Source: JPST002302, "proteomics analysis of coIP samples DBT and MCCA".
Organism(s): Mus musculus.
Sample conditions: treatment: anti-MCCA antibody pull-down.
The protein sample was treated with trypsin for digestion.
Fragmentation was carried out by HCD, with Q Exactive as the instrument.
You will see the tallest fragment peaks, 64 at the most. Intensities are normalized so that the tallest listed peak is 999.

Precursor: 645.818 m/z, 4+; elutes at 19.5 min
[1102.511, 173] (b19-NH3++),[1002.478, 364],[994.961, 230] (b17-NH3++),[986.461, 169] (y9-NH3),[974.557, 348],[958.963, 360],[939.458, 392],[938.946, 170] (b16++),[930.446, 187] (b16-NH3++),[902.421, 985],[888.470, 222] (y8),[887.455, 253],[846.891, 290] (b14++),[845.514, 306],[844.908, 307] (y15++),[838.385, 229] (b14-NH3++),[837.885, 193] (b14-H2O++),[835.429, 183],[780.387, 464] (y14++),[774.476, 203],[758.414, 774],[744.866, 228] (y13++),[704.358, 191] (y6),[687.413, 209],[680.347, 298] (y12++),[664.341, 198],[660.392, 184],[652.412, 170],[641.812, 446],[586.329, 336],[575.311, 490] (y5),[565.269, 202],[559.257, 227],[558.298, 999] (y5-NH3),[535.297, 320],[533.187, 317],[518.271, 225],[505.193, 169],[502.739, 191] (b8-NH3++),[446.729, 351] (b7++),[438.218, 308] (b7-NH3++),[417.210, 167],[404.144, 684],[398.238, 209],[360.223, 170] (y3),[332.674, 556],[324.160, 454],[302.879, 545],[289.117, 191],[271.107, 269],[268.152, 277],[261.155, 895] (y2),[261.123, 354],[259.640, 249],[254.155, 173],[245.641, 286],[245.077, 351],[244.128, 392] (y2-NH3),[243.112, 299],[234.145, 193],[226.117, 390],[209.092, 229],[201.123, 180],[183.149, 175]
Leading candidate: RVQHELEEAEERADIAESQVNK
Assignment confidence: probable
Modified residues: none
From protein: Myosin, heavy polypeptide 13, skeletal muscle (Myh13, B1AR69)
Residues: 1902-1923
Species: Mus musculus
Measured neutral mass: 2579.243 Da
Order not shown by the fragments: R1-E7, E11-D14, I15-A16, S18-Q19, N21-K22